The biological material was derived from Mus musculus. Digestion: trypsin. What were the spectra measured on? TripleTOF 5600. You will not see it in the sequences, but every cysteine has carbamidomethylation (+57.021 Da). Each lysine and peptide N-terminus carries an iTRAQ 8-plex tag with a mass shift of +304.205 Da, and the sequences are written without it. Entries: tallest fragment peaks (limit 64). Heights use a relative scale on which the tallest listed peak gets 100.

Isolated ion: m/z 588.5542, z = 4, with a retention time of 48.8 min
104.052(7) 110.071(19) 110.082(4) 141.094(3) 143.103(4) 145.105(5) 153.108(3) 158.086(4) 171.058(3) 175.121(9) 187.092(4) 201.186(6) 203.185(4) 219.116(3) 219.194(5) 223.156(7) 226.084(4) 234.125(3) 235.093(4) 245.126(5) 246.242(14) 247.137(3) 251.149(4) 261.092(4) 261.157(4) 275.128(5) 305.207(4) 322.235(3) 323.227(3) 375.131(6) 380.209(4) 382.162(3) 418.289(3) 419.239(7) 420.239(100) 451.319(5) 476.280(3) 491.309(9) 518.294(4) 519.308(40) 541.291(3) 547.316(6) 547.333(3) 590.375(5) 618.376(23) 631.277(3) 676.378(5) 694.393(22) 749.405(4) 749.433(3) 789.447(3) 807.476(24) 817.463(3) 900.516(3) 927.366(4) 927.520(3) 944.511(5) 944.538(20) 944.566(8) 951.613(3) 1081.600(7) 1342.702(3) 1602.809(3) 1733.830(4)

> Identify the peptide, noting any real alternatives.
DVVMMENFHHIFATLSR - confident

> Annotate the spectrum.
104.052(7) [imm. M] 110.071(19) [imm. H] 110.082(4) [?] 141.094(3) [?] 143.103(4) [?] 145.105(5) [?] 153.108(3) [?] 158.086(4) [?] 171.058(3) [?] 175.121(9) [y1] 187.092(4) [?] 201.186(6) [?] 203.185(4) [?] 219.116(3) [?] 219.194(5) [?] 223.156(7) [HI-CO internal] 226.084(4) [?] 234.125(3) [?] 235.093(4) [?] 245.126(5) [y2-NH3] 246.242(14) [?] 247.137(3) [?] 251.149(4) [HI internal] 261.092(4) [ME internal] 261.157(4) [?] 275.128(5) [HH internal] 305.207(4) [?] 322.235(3) [?] 323.227(3) [?] 375.131(6) [MEN internal] 380.209(4) [?] 382.162(3) [?] 418.289(3) [?] 419.239(7) [?] 420.239(100) [b1] 451.319(5) [?] 476.280(3) [y4] 491.309(9) [a2] 518.294(4) [?] 519.308(40) [b2] 541.291(3) [y9^2] 547.316(6) [y5] 547.333(3) [?] 590.375(5) [a3] 618.376(23) [b3] 631.277(3) [?] 676.378(5) [y6-H2O] 694.393(22) [y6] 749.405(4) [b4] 749.433(3) [?] 789.447(3) [y7-H2O] 807.476(24) [y7] 817.463(3) [?] 900.516(3) [?] 927.366(4) [?] 927.520(3) [y8-NH3] 944.511(5) [?] 944.538(20) [y8] 944.566(8) [?] 951.613(3) [?] 1081.600(7) [y9] 1342.702(3) [y11] 1602.809(3) [y13] 1733.830(4) [y14]

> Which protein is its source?
Exocyst complex component 1 (Exoc1, Q8R3S6), residues 726 to 742.